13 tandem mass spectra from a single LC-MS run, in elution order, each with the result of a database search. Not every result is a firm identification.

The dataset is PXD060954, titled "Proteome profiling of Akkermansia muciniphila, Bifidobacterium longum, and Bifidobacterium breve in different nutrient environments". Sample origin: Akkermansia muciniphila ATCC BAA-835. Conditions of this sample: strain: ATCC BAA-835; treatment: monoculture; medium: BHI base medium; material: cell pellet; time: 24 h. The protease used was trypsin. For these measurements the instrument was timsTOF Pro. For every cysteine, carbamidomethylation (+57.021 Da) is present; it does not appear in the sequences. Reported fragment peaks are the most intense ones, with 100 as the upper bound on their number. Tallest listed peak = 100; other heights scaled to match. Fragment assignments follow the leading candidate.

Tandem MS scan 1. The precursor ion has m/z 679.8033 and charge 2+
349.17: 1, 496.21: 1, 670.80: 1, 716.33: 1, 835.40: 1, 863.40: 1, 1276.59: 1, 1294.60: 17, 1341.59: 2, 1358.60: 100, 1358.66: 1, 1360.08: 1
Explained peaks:
* 349.17 = y3
* 496.21 = y4
* 670.80 = p-H2O 2+
* 716.33 = b7
* 835.40 = a8
* 863.40 = b8
* 1358.60 = p
First choice: RDASTGQFM[Oxidation]SDK
Match confidence: 0.90
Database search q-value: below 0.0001

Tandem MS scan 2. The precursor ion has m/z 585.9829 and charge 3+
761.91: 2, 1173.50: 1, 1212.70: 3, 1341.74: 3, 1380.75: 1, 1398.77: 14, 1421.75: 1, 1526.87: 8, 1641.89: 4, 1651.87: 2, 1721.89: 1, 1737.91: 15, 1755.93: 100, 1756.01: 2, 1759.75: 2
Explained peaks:
* 1212.70 = y12
* 1341.74 = y13
* 1380.75 = y14-H2O
* 1398.77 = y14
* 1421.75 = b14
* 1526.87 = y15
* 1641.89 = y16
* 1755.93 = p
First choice: NDKGEIIRPQAAAGTSK
Match confidence: 0.55
Other contenders: NDKGEIIRPQAATGASK, 0.30

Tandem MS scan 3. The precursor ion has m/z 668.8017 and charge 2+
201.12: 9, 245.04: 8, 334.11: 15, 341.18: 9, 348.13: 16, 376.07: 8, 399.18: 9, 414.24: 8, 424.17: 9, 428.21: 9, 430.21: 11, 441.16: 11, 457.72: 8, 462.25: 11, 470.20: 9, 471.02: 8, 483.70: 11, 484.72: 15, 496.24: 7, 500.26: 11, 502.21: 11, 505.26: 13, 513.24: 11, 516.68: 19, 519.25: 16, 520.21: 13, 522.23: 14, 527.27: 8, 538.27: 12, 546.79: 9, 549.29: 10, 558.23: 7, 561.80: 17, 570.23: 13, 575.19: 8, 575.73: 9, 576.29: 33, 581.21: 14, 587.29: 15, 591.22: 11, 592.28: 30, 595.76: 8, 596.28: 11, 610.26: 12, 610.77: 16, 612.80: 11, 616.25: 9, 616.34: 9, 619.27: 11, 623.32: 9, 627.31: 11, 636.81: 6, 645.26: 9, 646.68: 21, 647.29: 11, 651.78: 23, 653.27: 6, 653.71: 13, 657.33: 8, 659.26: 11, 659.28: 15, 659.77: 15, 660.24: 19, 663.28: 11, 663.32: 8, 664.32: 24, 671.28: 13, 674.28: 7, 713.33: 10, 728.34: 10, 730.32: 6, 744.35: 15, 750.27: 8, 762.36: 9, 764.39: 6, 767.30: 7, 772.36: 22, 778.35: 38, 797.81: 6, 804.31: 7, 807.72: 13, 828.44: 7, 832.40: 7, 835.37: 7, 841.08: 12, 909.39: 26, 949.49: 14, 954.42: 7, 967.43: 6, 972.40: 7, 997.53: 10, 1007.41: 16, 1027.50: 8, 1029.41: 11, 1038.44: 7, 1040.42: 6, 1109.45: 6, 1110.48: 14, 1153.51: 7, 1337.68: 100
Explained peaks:
* 428.21 = b4
* 592.28 = y5
* 610.26 = y11-H2O 2+
* 610.77 = y11-H2O 2+ isotope
* 619.27 = y11 2+
* 663.32 = y6
* 674.28 = b6
* 778.35 = y7
* 909.39 = y8
* 1038.44 = y9
* 1109.45 = y10
First choice: VQAEMDAAM[Oxidation]QAR
Match confidence: 0.90
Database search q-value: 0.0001; Protein's organism: Akkermansia muciniphila

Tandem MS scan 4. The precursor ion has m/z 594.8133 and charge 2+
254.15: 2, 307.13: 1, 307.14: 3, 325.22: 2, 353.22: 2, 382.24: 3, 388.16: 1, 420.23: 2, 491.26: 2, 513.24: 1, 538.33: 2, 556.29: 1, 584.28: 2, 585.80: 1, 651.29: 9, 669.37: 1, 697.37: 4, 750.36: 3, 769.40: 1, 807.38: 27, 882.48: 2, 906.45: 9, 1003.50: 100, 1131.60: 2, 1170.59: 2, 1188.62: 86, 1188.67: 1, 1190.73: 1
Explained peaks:
* 254.15 = int PVG
* 307.14 = y2
* 325.22 = int KPV
* 353.22 = int PVGV
* 382.24 = b4
* 388.16 = int GVCA
* 420.23 = y3
* 491.26 = y4
* 513.24 = b10-NH3 2+
* 538.33 = b6
* 584.28 = int PVGVCA
* 651.29 = y5
* 750.36 = y6
* 769.40 = b8
* 807.38 = y7
* 882.48 = b9
* 906.45 = y8
* 1003.50 = y9
* 1131.60 = y10
* 1188.62 = p
First choice: GKPVGVCALCK
Match confidence: 0.99
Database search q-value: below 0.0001; Protein's organism: Akkermansia muciniphila

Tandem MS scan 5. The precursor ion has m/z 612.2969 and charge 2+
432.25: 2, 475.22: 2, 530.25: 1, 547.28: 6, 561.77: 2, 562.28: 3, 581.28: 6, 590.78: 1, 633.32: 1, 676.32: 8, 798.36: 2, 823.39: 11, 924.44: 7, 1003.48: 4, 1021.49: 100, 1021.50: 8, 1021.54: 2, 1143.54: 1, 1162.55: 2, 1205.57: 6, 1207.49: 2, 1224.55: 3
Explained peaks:
* 432.25 = y4
* 475.22 = int PTFE
* 530.25 = b5-H2O
* 547.28 = y5
* 561.77 = y10 2+
* 676.32 = y6
* 823.39 = y7
* 924.44 = y8
* 1003.48 = y9-H2O
* 1021.50 = y9
First choice: TTPTFEDAVSR
Match confidence: 0.99
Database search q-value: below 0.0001; Protein's organism: Akkermansia muciniphila

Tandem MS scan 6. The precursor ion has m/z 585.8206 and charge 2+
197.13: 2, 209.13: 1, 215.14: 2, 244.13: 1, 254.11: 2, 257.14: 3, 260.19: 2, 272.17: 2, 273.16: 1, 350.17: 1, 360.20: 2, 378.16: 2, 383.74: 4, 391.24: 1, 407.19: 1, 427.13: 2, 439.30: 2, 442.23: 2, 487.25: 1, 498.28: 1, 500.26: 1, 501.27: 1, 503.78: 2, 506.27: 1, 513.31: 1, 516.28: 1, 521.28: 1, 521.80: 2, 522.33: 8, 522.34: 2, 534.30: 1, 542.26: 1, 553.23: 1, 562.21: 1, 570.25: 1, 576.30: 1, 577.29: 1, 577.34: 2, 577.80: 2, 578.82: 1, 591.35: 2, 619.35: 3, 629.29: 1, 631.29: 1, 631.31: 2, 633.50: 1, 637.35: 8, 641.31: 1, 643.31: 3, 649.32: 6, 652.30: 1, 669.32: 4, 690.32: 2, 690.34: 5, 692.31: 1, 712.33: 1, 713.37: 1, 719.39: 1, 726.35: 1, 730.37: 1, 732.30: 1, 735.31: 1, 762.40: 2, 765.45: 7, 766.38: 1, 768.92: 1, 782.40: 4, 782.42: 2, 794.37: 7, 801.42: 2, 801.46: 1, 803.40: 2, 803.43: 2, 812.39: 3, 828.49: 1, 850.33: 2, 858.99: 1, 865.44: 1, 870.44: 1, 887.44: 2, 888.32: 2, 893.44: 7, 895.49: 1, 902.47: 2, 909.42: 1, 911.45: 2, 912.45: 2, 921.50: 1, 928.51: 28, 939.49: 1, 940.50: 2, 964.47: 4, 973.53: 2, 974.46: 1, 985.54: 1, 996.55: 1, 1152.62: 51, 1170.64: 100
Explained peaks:
* 215.14 = a2
* 260.19 = y2
* 378.16 = int DYV
* 516.28 = b4-H2O
* 522.33 = y4
* 534.30 = b4
* 570.25 = int YKDY
* 619.35 = y5-H2O
* 631.31 = b5-H2O
* 637.35 = y5
* 649.32 = b5
* 765.45 = y6
* 794.37 = b6-H2O
* 812.39 = b6
* 893.44 = b7-H2O
* 911.45 = b7
* 928.51 = y7
* 1170.64 = p
First choice: ELYKDYVLK
Match confidence: 0.99
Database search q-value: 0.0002; Protein's organism: Akkermansia muciniphila

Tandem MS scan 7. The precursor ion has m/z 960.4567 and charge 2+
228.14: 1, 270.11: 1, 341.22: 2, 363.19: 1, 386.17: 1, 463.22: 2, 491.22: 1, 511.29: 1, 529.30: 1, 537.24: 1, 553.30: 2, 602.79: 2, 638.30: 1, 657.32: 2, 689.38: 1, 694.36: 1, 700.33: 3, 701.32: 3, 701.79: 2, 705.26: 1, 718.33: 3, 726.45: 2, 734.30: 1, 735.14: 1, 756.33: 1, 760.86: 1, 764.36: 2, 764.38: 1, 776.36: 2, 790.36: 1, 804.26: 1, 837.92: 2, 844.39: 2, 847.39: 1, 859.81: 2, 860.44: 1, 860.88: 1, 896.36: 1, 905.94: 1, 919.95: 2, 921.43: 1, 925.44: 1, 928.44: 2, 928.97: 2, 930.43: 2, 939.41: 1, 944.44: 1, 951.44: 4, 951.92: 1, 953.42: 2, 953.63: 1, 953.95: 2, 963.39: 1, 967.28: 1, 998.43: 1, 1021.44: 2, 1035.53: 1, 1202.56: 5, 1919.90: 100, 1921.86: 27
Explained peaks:
* 228.14 = b2
* 341.22 = b3
* 363.19 = y3
* 553.30 = b5-H2O
* 700.33 = b6-H2O
* 701.32 = b6-NH3
* 718.33 = b6
* 790.36 = y14 2+
* 930.43 = b8
* 951.44 = p-H2O 2+
* 1202.56 = y11
First choice: QVIETM[Oxidation]PDGPINM[Oxidation]VDTK
Match confidence: 0.90
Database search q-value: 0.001; Protein's organism: Akkermansia muciniphila

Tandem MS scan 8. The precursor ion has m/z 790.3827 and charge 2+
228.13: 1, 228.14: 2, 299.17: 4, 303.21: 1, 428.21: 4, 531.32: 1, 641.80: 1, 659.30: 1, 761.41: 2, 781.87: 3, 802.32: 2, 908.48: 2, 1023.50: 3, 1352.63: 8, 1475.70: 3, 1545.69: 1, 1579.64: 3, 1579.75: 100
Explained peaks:
* 228.13 = b2
* 299.17 = b3
* 303.21 = y2
* 428.21 = b4
* 531.32 = y4
* 761.41 = y6
* 781.87 = p-NH3 2+
* 802.32 = b7-NH3
* 908.48 = y7
* 1023.50 = y8
* 1352.63 = y11
* 1579.75 = p
First choice: NLAEEDFTEDLKR
Match confidence: 0.99
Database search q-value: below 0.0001; Protein's organism: Akkermansia muciniphila

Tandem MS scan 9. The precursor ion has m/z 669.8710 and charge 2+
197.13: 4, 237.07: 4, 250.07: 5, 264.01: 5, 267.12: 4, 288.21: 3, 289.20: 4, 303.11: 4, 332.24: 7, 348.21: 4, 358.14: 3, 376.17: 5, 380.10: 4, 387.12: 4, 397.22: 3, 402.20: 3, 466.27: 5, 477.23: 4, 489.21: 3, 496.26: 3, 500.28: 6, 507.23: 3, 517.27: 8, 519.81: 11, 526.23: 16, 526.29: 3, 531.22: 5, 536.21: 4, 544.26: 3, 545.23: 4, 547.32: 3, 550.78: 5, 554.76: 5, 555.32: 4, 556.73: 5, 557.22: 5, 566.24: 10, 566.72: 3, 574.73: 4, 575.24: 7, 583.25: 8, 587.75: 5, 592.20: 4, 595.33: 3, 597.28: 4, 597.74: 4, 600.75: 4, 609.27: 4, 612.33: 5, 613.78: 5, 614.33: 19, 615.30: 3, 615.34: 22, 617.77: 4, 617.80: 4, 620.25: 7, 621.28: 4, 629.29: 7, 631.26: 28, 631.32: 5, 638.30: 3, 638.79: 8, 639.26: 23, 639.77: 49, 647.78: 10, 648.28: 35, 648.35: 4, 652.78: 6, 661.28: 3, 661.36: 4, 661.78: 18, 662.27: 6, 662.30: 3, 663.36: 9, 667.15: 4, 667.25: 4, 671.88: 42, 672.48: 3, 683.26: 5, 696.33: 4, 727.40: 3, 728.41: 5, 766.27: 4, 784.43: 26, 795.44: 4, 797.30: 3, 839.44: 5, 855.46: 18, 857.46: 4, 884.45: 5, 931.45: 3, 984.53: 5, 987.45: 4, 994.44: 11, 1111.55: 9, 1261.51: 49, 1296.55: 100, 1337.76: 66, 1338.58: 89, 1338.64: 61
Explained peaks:
* 288.21 = y2
* 466.27 = b4-H2O
* 500.28 = y4
* 555.32 = b5
* 612.33 = b6
* 614.33 = y5
* 661.36 = p-NH3 2+
* 727.40 = y6
* 784.43 = y7
* 855.46 = y8
First choice: ILEQAGINPDIR
Match confidence: 0.90
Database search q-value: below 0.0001; Protein's organism: Akkermansia muciniphila

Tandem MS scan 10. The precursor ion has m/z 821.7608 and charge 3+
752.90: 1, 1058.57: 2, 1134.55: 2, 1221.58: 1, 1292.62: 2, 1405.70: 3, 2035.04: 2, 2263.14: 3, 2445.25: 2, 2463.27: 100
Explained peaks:
* 752.90 = b14 2+
* 1058.57 = y9
* 1134.55 = b10
* 1221.58 = b11
* 1292.62 = b12
* 1405.70 = b13
* 2035.04 = y18
* 2263.14 = y20
* 2463.27 = p
First choice: TVVEPNKNHDSAIVDDVQILEK
Match confidence: 0.90
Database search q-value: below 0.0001; Protein's organism: Akkermansia muciniphila

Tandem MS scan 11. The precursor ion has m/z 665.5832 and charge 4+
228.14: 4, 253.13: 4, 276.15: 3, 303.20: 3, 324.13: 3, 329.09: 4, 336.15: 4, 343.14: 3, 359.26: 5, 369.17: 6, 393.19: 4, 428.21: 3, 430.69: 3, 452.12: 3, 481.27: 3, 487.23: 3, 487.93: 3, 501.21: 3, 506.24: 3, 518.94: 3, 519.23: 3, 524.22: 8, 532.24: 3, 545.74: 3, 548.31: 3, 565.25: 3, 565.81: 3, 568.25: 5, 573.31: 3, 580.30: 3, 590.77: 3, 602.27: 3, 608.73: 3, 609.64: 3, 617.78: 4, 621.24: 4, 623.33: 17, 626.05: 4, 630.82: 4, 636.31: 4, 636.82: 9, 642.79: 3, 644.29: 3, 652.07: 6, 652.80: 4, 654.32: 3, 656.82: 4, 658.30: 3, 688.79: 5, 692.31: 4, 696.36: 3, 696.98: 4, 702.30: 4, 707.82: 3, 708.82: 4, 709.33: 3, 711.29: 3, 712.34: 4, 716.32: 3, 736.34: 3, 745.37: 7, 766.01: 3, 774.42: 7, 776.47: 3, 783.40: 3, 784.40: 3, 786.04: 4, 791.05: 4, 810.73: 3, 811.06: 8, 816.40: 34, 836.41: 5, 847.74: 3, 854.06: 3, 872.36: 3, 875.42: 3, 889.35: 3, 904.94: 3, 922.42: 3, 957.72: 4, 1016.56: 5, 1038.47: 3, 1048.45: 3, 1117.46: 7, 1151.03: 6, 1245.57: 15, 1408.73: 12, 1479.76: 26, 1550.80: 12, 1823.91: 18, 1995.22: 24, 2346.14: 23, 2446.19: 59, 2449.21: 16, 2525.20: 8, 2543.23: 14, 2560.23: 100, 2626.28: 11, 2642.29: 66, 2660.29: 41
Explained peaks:
* 359.26 = y3
* 369.17 = b7 2+
* 428.21 = int QELG
* 590.77 = b11 2+
* 617.78 = b12-NH3 2+
* 623.33 = y11 2+
* 696.36 = y12-NH3 2+
* 707.82 = b13 2+
* 774.42 = y7
* 836.41 = b8
* 1016.56 = y9
* 1151.03 = b21 2+
* 1408.73 = y12
* 1479.76 = y13
* 1550.80 = y14
* 1823.91 = y16
* 2446.19 = y22
* 2543.23 = y23-NH3
* 2560.23 = y23
First choice: VNTNGNHVSWAAYTQELGDKDIVK
Match confidence: 0.90
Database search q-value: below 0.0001; Protein's organism: Akkermansia muciniphila

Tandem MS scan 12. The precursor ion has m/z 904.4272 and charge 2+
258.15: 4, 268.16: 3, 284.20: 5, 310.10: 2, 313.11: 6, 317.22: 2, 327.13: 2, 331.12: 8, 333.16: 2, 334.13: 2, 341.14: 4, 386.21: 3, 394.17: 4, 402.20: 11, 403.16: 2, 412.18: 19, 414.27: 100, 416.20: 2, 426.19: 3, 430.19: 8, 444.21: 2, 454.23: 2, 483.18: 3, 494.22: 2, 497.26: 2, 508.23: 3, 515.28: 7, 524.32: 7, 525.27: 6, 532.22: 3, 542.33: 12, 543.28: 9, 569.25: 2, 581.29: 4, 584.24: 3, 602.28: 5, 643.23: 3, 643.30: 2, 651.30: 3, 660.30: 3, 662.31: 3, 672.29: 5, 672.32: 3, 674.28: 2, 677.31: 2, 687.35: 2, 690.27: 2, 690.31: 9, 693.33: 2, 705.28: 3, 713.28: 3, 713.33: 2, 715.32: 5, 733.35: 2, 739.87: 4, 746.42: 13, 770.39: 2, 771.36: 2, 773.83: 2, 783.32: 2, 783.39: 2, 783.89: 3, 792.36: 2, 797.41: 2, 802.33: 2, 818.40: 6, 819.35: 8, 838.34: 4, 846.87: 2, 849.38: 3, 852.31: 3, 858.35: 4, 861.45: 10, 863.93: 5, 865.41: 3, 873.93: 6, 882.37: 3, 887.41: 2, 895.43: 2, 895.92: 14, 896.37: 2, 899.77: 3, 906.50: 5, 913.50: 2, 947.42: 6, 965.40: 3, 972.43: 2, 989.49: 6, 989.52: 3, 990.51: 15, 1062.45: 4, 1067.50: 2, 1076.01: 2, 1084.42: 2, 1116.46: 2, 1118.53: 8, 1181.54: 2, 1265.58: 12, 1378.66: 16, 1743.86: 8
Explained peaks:
* 268.16 = int PLG
* 313.11 = b4-H2O
* 317.22 = y3
* 331.12 = b4
* 402.20 = a5
* 412.18 = b5-H2O
* 414.27 = y4
* 430.19 = b5
* 515.28 = a6
* 525.27 = b6-H2O
* 542.33 = y5
* 543.28 = b6
* 672.29 = b7-H2O
* 690.31 = b7
* 746.42 = y7
* 818.40 = y15 2+
* 819.35 = b8
* 861.45 = y8
* 895.43 = p-H2O 2+
* 895.92 = p-NH3 2+
* 947.42 = b9
* 989.52 = y9
* 1062.45 = b10
* 1118.53 = y10
* 1265.58 = y11
* 1378.66 = y12
First choice: GDASVLM[Oxidation]EQDGFQPLGK
Match confidence: 0.99
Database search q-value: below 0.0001; Protein's organism: Akkermansia muciniphila

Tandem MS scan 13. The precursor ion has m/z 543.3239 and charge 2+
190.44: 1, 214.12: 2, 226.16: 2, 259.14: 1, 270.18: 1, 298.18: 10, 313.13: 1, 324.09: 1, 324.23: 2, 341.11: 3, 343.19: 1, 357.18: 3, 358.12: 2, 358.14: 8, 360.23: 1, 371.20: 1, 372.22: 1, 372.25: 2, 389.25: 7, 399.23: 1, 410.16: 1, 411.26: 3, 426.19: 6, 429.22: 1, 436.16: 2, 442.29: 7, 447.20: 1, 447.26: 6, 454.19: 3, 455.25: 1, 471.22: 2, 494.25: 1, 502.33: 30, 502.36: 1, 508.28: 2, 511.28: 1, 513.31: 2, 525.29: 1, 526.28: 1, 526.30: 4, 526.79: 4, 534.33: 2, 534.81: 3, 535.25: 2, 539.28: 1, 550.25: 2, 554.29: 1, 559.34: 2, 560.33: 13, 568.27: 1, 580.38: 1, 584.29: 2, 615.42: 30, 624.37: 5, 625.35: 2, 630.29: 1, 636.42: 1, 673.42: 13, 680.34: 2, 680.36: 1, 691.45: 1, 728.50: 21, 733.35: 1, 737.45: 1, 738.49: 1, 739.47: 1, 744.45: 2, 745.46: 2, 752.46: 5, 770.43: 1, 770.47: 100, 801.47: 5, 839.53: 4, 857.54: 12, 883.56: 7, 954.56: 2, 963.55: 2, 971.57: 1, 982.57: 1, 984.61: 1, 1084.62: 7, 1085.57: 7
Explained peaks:
* 259.14 = y2-NH3
* 341.11 = b3-NH3
* 357.18 = int NEL
* 358.14 = b3
* 372.22 = y3-NH3
* 389.25 = y3
* 454.19 = b4-NH3
* 471.22 = b4
* 502.33 = y4
* 534.81 = p-NH3 2+
* 584.29 = b5
* 615.42 = y5
* 680.36 = b6-NH3
* 728.50 = y6
* 839.53 = y7-H2O
* 857.54 = y7
* 954.56 = y8-NH3
* 971.57 = y8
First choice: NNELLLLTR
Match confidence: 0.90
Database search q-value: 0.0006; Protein's organism: Akkermansia muciniphila
Probable second peptide in the scan: TTLPILSNVK, 2+, precursor 543.33. Ions: y3 360.23, y4 447.26, y6 673.42, y7 770.47, y8 883.56, y9 984.61